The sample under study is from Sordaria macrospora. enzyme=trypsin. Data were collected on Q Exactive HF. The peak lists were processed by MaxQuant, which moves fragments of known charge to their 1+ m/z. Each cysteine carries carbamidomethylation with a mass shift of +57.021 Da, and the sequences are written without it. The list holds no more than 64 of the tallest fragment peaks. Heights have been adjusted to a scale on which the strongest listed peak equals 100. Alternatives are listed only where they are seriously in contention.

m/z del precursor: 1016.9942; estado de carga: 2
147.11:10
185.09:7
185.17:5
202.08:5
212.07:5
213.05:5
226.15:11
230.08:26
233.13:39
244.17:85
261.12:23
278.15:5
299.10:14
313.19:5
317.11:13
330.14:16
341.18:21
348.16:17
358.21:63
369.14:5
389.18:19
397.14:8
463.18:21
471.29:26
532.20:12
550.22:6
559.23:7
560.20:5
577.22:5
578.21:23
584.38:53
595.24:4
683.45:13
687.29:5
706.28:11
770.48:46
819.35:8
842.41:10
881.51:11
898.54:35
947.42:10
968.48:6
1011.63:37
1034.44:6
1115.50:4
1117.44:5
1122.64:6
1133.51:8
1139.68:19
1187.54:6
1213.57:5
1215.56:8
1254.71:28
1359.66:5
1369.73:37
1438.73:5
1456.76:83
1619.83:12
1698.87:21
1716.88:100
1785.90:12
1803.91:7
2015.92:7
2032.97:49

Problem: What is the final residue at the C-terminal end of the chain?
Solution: It is lysine (K).

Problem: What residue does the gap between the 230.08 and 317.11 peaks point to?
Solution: The gap amounts to 87.03; the matching residue is serine (S) at residue mass 87.03.

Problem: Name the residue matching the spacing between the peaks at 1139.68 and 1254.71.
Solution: Observed 115.03, residue mass 115.03, matched to aspartate (D).

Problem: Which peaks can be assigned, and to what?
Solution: 147.11 is y1, 185.09 is internal SP, 202.08 is a2, 212.07 is b2-H2O, 213.05 is b2-NH3, 226.15 is y2-H2O, 230.08 is b2, 233.13 is internal PY-CO, 244.17 is y2, 261.12 is internal PY, 299.10 is b3-H2O, 317.11 is b3, 330.14 is internal SPY-H2O, 341.18 is y3-NH3, 348.16 is internal SPY, 358.21 is y3, 397.14 is b4-NH3, 463.18 is internal PYSD, 471.29 is y4, 560.20 is b5-NH3, 577.22 is b5, 578.21 is internal PYSDD, 584.38 is y5, 683.45 is y6, 770.48 is y7, 881.51 is y8-NH3, 898.54 is y8, 1011.63 is y9, 1117.44 is b10-H2O, 1139.68 is y10, 1254.71 is y11, 1369.73 is y12, 1456.76 is y13, 1619.83 is y14, 1698.87 is y15-H2O, 1716.88 is y15, 1785.90 is y16-H2O, 1803.91 is y16

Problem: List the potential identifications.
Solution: DNSPYSDDQLQSVLLNPK
Estimated probability: 0.99

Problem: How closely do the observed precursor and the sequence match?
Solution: That is an error of -0.5 ppm, since the calculated m/z is 1016.9947.

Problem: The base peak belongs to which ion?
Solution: m/z 1716.88 represents y15, namely the last 15 residues (PYSDDQLQSVLLNPK), charge 1+.